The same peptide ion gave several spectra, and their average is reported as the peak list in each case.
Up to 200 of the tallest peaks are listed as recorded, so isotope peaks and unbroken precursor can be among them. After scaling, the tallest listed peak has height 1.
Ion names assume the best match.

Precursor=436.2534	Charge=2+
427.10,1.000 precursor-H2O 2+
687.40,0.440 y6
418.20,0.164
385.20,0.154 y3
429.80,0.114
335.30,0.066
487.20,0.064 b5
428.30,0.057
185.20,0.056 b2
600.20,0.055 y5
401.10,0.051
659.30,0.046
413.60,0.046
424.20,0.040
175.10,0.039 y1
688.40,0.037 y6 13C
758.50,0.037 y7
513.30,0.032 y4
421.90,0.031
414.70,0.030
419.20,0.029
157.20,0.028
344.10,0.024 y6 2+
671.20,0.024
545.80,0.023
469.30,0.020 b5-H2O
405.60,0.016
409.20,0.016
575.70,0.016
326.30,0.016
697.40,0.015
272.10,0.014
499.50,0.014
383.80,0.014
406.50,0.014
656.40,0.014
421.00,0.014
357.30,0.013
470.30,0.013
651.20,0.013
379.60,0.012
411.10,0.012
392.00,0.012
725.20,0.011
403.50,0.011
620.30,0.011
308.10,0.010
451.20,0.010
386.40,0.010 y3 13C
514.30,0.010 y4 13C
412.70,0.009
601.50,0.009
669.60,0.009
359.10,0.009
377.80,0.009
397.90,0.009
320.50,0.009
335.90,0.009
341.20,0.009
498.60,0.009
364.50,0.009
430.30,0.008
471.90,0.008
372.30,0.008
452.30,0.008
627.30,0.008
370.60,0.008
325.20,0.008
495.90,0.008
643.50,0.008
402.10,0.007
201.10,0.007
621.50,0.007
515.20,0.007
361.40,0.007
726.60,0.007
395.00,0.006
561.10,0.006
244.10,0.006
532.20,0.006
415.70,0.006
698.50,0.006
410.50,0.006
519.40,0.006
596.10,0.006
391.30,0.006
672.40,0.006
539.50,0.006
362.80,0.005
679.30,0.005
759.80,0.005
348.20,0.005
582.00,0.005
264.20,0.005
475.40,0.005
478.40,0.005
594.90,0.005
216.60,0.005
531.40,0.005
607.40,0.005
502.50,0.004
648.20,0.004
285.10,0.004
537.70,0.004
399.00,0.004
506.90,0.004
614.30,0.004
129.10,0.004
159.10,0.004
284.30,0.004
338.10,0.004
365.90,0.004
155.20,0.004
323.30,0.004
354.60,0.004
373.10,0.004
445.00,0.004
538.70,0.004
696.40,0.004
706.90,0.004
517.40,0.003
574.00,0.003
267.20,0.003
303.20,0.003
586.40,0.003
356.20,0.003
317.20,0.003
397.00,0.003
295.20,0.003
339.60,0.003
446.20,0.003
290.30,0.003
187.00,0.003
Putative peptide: IASSQPLR
Conf.: 99%
Formula: C37H66N12O12 | Theoretical neutral mass: 870.4923 Da | Explained intensity: 57% | Backbone bonds with an ion: 6 of 7 | Source protein: Probable succinate dehydrogenase [ubiquinone] flavoprotein subunit, mitochondrial (sdh1, Q9UTJ7) | Organism: Schizosaccharomyces pombe | Stretches of unproven order: P6-L7

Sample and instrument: This sample is of Schizosaccharomyces pombe origin. Fragmentation technique: CID. Expect fragment mass errors of up to 0.5 m/z.